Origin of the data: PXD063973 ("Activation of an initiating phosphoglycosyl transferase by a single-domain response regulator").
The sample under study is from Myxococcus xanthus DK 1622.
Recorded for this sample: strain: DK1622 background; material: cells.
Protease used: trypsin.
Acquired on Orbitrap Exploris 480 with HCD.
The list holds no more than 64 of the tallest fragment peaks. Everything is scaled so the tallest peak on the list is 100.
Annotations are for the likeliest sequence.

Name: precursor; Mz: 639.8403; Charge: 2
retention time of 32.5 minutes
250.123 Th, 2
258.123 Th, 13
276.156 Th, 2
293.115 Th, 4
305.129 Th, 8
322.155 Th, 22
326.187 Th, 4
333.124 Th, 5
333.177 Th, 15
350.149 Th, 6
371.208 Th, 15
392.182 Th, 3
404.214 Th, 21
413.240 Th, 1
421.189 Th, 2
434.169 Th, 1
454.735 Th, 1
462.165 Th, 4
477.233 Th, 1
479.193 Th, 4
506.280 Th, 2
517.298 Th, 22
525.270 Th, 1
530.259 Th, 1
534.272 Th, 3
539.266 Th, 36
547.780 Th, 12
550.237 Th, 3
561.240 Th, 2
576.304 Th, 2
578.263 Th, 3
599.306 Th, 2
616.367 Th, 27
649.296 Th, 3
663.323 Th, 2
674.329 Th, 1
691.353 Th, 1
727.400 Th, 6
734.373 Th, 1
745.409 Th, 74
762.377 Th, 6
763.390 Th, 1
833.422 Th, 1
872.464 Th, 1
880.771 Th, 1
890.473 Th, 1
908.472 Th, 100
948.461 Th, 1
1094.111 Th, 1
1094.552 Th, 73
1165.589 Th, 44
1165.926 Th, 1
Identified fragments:
ion	m/z
y2 +EK	276.156
y3 +G	333.177
y4 +A	404.214
y5 +L	517.298
y6 +V	616.367
y7 +E	745.409
y8 +Y	908.472
y9 +W	1094.552
y9^2+	547.780
y10 +A	1165.589
b3 +IAW	371.208
b4 +Y	534.272
b6 +EV	762.377
y7-H2O	727.400
y9-NH3^2+	539.266
a4	506.280
AW internal	258.123
YE internal	293.115
WY-CO internal	322.155
WY internal	350.149
YEV internal	392.182
EVLA internal	413.240
AWY internal	421.189
WYE internal	479.193
WYEV internal	578.263
Assignment: IAWYEVLAGEK (99%)
Formula: C61H91N13O17
Calculated monoisotopic mass: 1277.6656 Da
Bond coverage: 9 of 10
Protein match: Isocitrate dehydrogenase [NADP] (icd, Q1D6J3)
Organism: Myxococcus xanthus